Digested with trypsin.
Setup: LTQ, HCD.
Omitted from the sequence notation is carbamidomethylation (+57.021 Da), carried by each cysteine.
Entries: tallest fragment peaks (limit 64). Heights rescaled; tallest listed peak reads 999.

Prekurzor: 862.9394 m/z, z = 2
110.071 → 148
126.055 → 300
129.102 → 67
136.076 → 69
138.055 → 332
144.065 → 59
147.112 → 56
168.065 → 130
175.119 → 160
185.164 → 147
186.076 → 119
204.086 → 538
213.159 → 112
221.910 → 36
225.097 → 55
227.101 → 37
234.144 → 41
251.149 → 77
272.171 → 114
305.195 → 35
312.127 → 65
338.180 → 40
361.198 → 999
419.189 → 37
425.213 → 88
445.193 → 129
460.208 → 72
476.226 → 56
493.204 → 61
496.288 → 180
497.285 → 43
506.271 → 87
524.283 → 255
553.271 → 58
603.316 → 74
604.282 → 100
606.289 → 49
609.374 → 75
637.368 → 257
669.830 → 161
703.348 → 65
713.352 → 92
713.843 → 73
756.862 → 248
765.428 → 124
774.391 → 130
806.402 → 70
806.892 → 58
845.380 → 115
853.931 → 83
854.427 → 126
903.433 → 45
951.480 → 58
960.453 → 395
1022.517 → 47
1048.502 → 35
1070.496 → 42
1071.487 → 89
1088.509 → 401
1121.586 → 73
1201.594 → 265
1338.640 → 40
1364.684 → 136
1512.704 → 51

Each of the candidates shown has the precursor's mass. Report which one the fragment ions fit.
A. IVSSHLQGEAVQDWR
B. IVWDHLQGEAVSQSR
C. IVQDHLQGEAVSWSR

A, peptide IVSSHLQGEAVQDWR. Matched b and y ions per candidate: 24 for A, 5 for B and 5 for C.

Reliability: secure
Explained peaks: 361.198 -> y2+ | 1088.509 -> y9+ | 960.453 -> y8+ | 1201.594 -> y10+ | 637.368 -> b6+ | 524.283 -> b5+ | 756.862 -> y13++ | 496.288 -> a5+ | 669.830 -> y11++ | 175.119 -> y1+ | 110.071 -> Imm-H | 185.164 -> a2+ | 1364.684 -> b13+ | 774.391 -> y6+ | 854.427 -> precursor-NH3++ | 765.428 -> b7+ | 213.159 -> b2+ | 604.282 -> y4+ | 713.352 -> y12++ | 1071.487 -> y9-NH3+ | 425.213 -> SSHL internal | 506.271 -> b5-H2O+ | 853.931 -> precursor-H2O++ | 251.149 -> HL internal | 609.374 -> a6+ | 1121.586 -> b11+ | 806.402 -> y14++ | 703.348 -> y5+ | 951.480 -> b9+ | 476.226 -> y3+ | 225.097 -> SH internal | 1512.704 -> y13+ | 1022.517 -> b10+ | 903.433 -> y7+ | 1070.496 -> y9-H2O+ | 1338.640 -> y11+ | 338.180 -> SHL internal